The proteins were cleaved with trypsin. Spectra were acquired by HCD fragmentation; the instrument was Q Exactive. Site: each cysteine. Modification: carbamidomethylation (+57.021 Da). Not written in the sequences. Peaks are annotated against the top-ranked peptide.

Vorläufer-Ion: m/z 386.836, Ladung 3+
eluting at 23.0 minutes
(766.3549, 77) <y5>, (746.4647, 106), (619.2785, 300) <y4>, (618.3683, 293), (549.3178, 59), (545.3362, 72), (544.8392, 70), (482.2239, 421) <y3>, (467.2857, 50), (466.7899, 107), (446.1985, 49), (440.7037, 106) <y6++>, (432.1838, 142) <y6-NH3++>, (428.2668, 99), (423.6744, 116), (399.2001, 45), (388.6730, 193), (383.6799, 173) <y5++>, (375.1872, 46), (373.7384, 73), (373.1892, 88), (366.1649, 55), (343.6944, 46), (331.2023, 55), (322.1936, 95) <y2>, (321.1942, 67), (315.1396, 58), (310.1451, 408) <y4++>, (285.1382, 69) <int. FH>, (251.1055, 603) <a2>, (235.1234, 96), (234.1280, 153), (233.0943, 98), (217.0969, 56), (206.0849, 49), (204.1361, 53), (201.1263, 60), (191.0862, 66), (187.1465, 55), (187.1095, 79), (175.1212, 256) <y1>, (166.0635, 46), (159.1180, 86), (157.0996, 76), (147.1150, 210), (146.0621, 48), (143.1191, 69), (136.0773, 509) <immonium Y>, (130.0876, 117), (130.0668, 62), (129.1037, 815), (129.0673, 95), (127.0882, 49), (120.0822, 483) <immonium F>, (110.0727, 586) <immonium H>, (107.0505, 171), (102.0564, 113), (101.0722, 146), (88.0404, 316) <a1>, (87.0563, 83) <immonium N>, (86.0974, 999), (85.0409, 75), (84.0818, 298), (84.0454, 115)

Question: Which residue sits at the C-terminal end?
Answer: That is arginine (R).

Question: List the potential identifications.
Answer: DYNFHCFR - 99%

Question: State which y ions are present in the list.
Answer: y1, y2, y3, y4, y5 and y6.

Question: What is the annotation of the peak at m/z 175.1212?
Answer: m/z 175.1212 corresponds to y1, i.e. the last residue (R), charge 1+.

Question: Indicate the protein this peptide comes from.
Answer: Ras-related GTP-binding protein C (RRAGC, Q9HB90), residues 353 to 360 (other genes whose proteins hold it: 1).

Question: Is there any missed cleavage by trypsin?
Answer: None.